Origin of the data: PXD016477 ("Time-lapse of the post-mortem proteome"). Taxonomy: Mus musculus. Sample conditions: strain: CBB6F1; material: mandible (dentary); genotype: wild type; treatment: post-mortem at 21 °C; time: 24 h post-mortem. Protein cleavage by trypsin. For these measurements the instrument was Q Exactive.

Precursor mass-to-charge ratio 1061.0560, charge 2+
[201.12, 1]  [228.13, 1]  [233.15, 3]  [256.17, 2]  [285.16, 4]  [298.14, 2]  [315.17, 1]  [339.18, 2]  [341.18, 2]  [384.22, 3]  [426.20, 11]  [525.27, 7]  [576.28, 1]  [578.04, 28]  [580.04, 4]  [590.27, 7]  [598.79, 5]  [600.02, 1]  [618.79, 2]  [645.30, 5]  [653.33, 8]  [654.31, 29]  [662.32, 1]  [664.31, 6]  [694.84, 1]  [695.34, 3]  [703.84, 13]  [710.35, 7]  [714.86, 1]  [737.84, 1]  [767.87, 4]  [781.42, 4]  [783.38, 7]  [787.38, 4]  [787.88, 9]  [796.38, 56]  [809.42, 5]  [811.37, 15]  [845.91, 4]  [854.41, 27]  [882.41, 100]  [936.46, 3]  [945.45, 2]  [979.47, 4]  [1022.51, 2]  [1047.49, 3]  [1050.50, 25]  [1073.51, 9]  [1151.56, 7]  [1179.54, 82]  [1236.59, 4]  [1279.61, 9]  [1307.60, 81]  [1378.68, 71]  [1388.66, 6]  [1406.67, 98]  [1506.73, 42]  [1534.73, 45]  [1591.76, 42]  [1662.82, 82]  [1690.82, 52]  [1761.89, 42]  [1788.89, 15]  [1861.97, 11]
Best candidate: AYGTDRFAPAEQVQGVVVTL (prob. 0.99)
Calculated mass: 2120.0902 Da; Explained intensity: 86%; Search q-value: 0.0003; Taxon: Mus musculus; Observed mass: 2120.097 Da
Ion assignments: 201.12 is internal-VT | 228.13 is internal-QV | 233.15 is y2+ | 256.17 is internal-GVV | 285.16 is internal-VQG | 298.14 is internal-PAE | 384.22 is internal-VQGV | 426.20 is internal-PAEQ | 525.27 is internal-PAEQV | 590.27 is b11++ | 645.30 is b12-H2O++ | 653.33 is internal-PAEQVQ | 654.31 is b12++ | 664.31 is b6+ | 694.84 is b13-H2O++ | 703.84 is b13++ | 767.87 is b14++ | 783.38 is a7+ | 787.38 is b15-H2O++ | 796.38 is b15++ | 811.37 is b7+ | 845.91 is b16++ | 854.41 is a8+ | 882.41 is b8+ | 936.46 is b18-NH3++ | 979.47 is b9+ | 1022.51 is a10+ | 1050.50 is b10+ | 1151.56 is a11+ | 1179.54 is b11+ | 1279.61 is a12+ | 1307.60 is b12+ | 1378.68 is a13+ | 1388.66 is b13-H2O+ | 1406.67 is b13+ | 1506.73 is a14+ | 1534.73 is b14+ | 1591.76 is b15+ | 1662.82 is a16+ | 1690.82 is b16+